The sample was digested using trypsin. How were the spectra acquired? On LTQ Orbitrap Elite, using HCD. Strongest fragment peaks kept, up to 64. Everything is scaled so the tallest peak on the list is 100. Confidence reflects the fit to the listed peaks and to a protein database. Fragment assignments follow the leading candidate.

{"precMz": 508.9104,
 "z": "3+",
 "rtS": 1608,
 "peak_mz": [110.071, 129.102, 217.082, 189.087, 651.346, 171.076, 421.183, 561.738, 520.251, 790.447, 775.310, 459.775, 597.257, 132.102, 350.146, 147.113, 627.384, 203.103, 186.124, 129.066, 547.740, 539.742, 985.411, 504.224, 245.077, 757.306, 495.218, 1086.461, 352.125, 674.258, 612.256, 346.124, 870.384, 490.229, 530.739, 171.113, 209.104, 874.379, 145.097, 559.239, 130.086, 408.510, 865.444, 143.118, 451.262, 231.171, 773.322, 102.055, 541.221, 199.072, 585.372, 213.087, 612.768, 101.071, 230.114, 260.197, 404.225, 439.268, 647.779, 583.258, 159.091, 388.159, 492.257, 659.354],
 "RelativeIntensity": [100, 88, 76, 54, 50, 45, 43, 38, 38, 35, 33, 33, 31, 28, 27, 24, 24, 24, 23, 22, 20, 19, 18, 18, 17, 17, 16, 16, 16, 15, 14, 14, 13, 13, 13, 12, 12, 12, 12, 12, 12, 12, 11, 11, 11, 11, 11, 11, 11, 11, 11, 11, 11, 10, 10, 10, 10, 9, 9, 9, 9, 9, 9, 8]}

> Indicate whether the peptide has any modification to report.
None.

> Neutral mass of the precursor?
1523.709 Da, i.e. (m/z − 1.00728) × 3.

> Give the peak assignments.
132.10: y1 +L
231.17: y2 +V
439.27: y4 +HA
651.35: y6 +PD
865.44: y8 +DV
217.08: b2 +TD
346.12: b3 +E
775.31: b7
388.16: b7^2+
874.38: b8 +V
1086.46: b10 +PD
612.26: b11^2+ +H
647.78: b12^2+ +A
199.07: b2-H2O
757.31: b7-H2O
189.09: a2
350.15: internal PDH
421.18: internal PDHA
520.25: internal PDHAV
102.06: imm E
110.07: imm H

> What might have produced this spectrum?
TDEEGKDVPDHAVL (secure)